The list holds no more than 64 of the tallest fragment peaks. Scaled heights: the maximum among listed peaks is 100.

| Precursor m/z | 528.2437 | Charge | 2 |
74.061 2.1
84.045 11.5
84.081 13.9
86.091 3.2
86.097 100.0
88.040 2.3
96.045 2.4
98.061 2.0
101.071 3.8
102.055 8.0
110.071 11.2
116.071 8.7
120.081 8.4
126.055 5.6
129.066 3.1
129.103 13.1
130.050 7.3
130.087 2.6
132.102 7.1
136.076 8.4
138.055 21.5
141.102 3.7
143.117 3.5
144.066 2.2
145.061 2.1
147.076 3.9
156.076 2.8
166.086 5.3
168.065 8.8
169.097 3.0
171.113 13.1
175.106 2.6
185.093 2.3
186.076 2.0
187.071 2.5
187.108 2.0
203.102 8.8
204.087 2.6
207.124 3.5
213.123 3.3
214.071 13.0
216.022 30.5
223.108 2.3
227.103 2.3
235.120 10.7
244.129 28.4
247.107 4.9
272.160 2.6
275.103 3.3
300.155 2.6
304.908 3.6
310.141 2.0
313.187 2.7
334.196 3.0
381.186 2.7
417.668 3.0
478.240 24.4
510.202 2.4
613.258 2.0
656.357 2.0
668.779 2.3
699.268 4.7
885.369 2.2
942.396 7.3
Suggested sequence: IGEYDPHPQ, 0.99
Mods: none
Formula: C47H66N12O16
Calculated mass: 1054.4720 Da
Precursor mass error: +0.8 ppm
Cleavages seen: 7 of 8
Species: Hermetia illucens
Precursor neutral mass: 1054.473 Da
Order taken from the database: Y4-D5
What each peak is: imm(E-H2O) (84.045); imm(L/I) (86.097); imm(D) (88.040); imm(Q) (101.071); imm(E) (102.055); imm(H) (110.071); y1-H2O (129.066); y1-NH3 (130.050); imm(Y) (136.076); a2 (143.117); y1 (147.076); b2 (171.113); int(GE) (187.071); int(PH-CO) (207.124); y2-NH3 (227.103); int(PH) (235.120); y2 (244.129); a3 (272.160); b3 (300.155); y3 (381.186); y4 (478.240); y7 (885.369); y8 (942.396)

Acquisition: The sample derives from Hermetia illucens. The sample: material: whole larvae; time: fifth-instar larvae, 24 h after challenge; treatment: untreated control; extract: 8 M urea lysate, ultrafiltration filtrate (peptides). No protease was added before measurement. MS instrument: Q Exactive HF-X | fragmentation: HCD.